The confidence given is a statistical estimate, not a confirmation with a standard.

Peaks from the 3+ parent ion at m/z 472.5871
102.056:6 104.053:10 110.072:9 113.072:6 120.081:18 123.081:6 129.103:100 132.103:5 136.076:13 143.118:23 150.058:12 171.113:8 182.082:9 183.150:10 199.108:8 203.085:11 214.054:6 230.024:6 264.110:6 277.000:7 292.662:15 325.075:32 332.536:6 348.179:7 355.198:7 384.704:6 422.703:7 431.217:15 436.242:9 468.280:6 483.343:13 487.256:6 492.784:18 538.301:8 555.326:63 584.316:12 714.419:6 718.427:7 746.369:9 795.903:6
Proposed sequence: RLGIDPKRSDQM [low]
Precursor neutral mass: 1414.739 Da
What each peak is: imm(M) = 104.053, y(1) = 150.058, y(7)-NH3 2+ = 422.703, y(7) 2+ = 431.217, b(5)-NH3 = 538.301, b(5) = 555.326, int. PKRSD = 584.316, y(6)-H2O = 746.369

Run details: Sample: Nitrospira moscoviensis. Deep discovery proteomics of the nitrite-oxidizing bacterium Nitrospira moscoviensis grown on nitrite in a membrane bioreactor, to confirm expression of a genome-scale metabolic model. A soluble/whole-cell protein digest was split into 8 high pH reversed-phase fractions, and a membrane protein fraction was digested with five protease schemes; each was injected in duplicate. Conditions of this sample: strain: M-1; genome: NZ_CP011801.1; material: cells; medium: NOB mineral salts medium with nitrite; setting: membrane bioreactor, steady state; extract: membrane protein fraction (DDM solubilised). Digestion: chymotrypsin. Measurements were performed with Q Exactive as the instrument.